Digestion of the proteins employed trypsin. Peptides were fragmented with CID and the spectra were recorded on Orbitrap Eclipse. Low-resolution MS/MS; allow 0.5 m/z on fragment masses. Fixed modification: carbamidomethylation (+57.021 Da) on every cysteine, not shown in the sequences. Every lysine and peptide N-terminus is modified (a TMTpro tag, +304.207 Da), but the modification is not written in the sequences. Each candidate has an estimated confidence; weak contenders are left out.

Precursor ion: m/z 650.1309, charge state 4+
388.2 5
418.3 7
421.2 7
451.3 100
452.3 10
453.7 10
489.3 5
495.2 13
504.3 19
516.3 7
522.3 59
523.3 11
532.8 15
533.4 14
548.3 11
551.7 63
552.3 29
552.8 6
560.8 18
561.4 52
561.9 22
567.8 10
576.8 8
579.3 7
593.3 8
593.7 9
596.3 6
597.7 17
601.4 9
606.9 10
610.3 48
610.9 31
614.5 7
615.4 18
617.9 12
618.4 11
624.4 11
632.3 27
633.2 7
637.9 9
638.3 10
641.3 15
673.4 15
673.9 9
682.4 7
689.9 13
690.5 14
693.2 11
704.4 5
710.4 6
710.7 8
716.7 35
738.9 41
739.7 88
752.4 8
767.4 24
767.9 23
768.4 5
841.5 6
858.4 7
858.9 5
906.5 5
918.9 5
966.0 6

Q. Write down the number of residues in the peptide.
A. A total of 22 residues.

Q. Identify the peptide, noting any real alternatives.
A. GSSADLATIVSGLGSLTIGAAK (confident)

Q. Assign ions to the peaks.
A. 451.3 = y1 | 522.3 = y2 | 593.3 = y3 | 489.3 = y7 2+ | 532.8 = y8 2+ | 561.4 = y9 2+ | 617.9 = y10 2+ | 689.9 = y12 2+ | 739.7 = y13 2+ | 906.5 = b7 | 682.4 = b12 2+ | 738.9 = b13 2+ | 767.4 = b14 2+ | 632.3 = y4-H2O | 704.4 = b5-H2O | 421.2 = a2 | 504.3 = y2-H2O or b8 2+ | 452.3 = y1 13C | 523.3 = y2 13C | 633.2 = y4-H2O 13C

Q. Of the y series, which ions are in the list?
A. y1, y2, y3, y7, y8, y9, y10, y12 and y13.